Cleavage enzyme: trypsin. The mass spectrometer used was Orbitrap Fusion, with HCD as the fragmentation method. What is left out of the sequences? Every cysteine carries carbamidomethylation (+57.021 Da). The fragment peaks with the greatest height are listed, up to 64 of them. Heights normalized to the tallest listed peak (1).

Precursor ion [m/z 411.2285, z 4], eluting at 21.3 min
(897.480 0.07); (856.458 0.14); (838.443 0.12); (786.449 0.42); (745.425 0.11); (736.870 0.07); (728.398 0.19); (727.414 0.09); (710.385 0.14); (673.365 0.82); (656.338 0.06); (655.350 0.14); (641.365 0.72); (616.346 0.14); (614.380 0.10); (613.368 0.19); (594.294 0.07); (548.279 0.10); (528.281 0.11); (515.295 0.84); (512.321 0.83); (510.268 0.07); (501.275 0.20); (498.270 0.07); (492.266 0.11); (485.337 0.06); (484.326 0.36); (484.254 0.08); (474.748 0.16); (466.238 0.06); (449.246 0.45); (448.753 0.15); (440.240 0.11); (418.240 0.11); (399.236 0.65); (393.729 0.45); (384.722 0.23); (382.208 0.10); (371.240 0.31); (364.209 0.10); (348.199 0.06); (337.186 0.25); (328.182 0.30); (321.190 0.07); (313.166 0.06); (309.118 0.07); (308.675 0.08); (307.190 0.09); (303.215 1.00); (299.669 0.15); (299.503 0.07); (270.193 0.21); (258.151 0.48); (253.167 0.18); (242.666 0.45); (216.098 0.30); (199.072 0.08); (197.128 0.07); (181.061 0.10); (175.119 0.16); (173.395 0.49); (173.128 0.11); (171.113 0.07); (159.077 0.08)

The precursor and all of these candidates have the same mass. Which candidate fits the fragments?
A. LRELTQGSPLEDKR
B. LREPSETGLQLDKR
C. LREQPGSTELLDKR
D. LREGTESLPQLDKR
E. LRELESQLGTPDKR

E; LRELESQLGTPDKR.

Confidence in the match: secure, 99%
Explained peaks: 159.08 -> internal GT | 171.11 -> internal LG | 175.12 -> y1 | 216.10 -> internal SQ | 253.17 -> b2-NH3 | 258.15 -> y4(2+) | 270.19 -> b2 | 299.67 -> y5-H2O(2+) | 303.22 -> y2 | 308.68 -> y5(2+) | 321.19 -> b5(2+) | 328.18 -> y6-H2O(2+) | 337.19 -> y6(2+) | 371.24 -> a3 | 382.21 -> b3-NH3 | 384.72 -> y7-H2O(2+) | 393.73 -> y7(2+) | 399.24 -> b3 | 418.24 -> y3 | 448.75 -> y8-H2O(2+) | 449.25 -> y8-NH3(2+) | 484.33 -> a4 | 492.27 -> y9-H2O(2+) | 498.27 -> y4-NH3 | 501.28 -> y9(2+) | 512.32 -> b4 | 515.30 -> y4 | 528.28 -> internal RELE | 613.37 -> a5 | 616.35 -> y5 | 641.37 -> b5 | 655.35 -> y6-H2O | 656.34 -> y6-NH3 | 673.37 -> y6 | 710.39 -> b6-H2O | 728.40 -> b6 | 786.45 -> y7 | 838.44 -> b7-H2O | 856.46 -> b7 | 897.48 -> y8-NH3